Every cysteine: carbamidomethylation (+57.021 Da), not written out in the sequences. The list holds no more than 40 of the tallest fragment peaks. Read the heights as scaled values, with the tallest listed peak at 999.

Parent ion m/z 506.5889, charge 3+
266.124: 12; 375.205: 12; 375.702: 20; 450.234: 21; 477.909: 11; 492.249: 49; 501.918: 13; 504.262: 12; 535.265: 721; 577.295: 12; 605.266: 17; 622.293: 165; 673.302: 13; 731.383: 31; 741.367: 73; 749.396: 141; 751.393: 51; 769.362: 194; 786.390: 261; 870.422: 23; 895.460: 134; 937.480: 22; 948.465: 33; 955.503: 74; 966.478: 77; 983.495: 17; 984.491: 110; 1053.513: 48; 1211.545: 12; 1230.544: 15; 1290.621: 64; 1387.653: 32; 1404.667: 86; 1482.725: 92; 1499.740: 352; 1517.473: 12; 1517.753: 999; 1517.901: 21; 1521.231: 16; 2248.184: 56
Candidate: LNHQEFK[hydroxyisobutyryl]SCLR
Posterior probability: 90%
Other possibilities: nothing close
Modifications: hydroxyisobutyrylation on K7
Error: -0.5 ppm
Protein's organism: Mus musculus
Observed mass: 1516.745 Da
Order not fixed by the main ion series: H3-E5, S8-C9, L10-R11
Peak identities:
266.124: 12 = int. HQ; 375.205: 12 = y5 2+; 375.702: 20 = none; 450.234: 21 = none; 477.909: 11 = none; 492.249: 49 = b7 2+; 501.918: 13 = none; 504.262: 12 = none; 535.265: 721 = y4; 577.295: 12 = none; 605.266: 17 = b5-NH3; 622.293: 165 = b5; 673.302: 13 = none; 731.383: 31 = y5-H2O; 741.367: 73 = a6; 749.396: 141 = y5; 751.393: 51 = none; 769.362: 194 = b6; 786.390: 261 = none; 870.422: 23 = none; 895.460: 134 = none; 937.480: 22 = none; 948.465: 33 = none; 955.503: 74 = a7; 966.478: 77 = none; 983.495: 17 = b7; 984.491: 110 = none; 1053.513: 48 = none; 1211.545: 12 = none; 1230.544: 15 = b9; 1290.621: 64 = y9; 1387.653: 32 = none; 1404.667: 86 = y10; 1482.725: 92 = none; 1499.740: 352 = none; 1517.473: 12 = none; 1517.753: 999 = p; 1517.901: 21 = none; 1521.231: 16 = none; 2248.184: 56 = none

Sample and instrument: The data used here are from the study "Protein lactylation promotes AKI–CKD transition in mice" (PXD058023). The biological material was derived from Mus musculus. Conditions of this sample: material: kidney. The digestion used trypsin. What were the spectra measured on? timsTOF Pro. Multiply charged fragments may be listed at their singly charged m/z, since the data were charge-deconvoluted.